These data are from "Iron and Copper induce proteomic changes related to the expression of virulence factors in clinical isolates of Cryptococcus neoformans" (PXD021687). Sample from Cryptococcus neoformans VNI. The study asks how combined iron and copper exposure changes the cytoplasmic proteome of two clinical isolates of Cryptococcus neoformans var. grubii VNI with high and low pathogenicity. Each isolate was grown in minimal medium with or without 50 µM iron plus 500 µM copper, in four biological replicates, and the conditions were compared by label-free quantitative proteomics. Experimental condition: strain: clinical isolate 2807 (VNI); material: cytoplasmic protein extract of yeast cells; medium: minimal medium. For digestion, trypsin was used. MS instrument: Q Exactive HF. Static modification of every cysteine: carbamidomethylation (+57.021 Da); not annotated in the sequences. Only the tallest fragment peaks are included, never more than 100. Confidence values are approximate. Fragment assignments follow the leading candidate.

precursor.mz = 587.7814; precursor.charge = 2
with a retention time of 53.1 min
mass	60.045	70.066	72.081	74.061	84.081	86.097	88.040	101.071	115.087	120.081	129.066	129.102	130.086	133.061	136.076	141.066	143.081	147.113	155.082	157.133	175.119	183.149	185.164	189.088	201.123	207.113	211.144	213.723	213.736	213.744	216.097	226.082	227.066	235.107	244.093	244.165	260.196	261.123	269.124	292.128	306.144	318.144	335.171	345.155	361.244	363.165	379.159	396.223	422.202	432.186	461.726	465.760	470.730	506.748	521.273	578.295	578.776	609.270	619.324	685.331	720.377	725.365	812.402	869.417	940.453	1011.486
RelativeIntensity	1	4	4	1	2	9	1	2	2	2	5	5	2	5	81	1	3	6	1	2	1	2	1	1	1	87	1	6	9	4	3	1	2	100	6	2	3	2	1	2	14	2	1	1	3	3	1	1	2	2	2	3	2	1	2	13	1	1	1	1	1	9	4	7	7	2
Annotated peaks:
60.05,Imm-S
74.06,Imm-T
84.08,Imm-K-NH3
86.10,Imm-L/I
101.07,AG-CO internal
115.09,AA-CO internal
120.08,Imm-F
129.07,AG internal
129.10,y1-H2O
130.09,y1-NH3
136.08,Imm-Y
143.08,AA internal
147.11,y1
207.11,a2
216.10,AGS internal
235.11,b2
260.20,y2
292.13,GSF internal
306.14,b3
335.17,a4
345.16,b4-H2O
361.24,y3
363.17,b4
432.19,b5-H2O
461.73,y9-H2O++
470.73,y9++
521.27,y4
578.30,y5
578.78,precursor-H2O++
725.37,y6
812.40,y7
869.42,y8
940.45,y9
1011.49,y10
Peptide: YAAGSFGCTLK
Confidence: very high
Mods: only the fixed ones
Calculated monoisotopic mass: 1173.5488 Da
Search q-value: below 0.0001
Protein match: Coatomer subunit gamma (CNAG_01274, J9VKU6)
Organism: Cryptococcus neoformans